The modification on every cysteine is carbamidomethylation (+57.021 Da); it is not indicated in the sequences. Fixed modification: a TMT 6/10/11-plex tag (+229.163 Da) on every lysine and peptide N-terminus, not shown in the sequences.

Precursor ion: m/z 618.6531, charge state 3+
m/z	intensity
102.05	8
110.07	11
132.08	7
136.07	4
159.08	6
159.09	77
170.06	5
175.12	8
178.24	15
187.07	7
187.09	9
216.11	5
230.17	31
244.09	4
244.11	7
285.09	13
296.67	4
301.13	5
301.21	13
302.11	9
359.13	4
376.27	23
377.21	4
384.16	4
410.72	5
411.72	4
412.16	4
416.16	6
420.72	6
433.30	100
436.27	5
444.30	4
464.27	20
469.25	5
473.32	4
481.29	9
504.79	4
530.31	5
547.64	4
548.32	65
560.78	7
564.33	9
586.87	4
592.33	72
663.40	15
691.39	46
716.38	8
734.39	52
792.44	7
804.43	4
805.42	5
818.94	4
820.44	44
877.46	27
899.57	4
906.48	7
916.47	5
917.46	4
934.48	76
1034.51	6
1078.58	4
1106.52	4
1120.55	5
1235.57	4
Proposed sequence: AYQVEGGWDADGK [0.99]
Modifications: only the fixed ones; Monoisotopic mass: 1852.9361 Da; Mass error: +0.7 ppm; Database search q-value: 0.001; Neutral mass: 1852.937 Da; Residues the ladder does not order: D9-A10
Peak identities:
433.30 → y2
159.09 → immonium W
934.48 → b7
592.33 → b3
548.32 → y3
734.39 → y5
691.39 → b4
820.44 → b5
230.17 → intact tag
877.46 → b6
376.27 → y1
464.27 → b2
663.40 → a4
301.21 → b1
302.11 → WD internal
564.33 → a3
102.05 → immonium E
716.38 → y5-H2O
244.11 → GW internal
906.48 → a7
187.07 → EG internal
792.44 → a5
159.08 → EG-CO internal
1034.51 → y8
416.16 → GGWD internal
436.27 → a2
216.11 → GW-CO internal
530.31 → y3-H2O
916.47 → b7-H2O
301.13 → GGW internal
1120.55 → b8
917.46 → b7-NH3
244.09 → EGG internal
359.13 → GWD internal
136.07 → immonium Y

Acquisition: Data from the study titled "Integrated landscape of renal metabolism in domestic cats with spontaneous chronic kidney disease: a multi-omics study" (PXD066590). Organism: Felis catus. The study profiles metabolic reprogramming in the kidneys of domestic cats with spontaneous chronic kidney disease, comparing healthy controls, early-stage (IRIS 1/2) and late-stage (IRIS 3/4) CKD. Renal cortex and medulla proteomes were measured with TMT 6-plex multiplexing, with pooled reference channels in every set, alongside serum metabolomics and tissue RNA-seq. Sample conditions: material: kidney cortex. Digestion was done with trypsin. Instrument for these spectra: Orbitrap Fusion Lumos.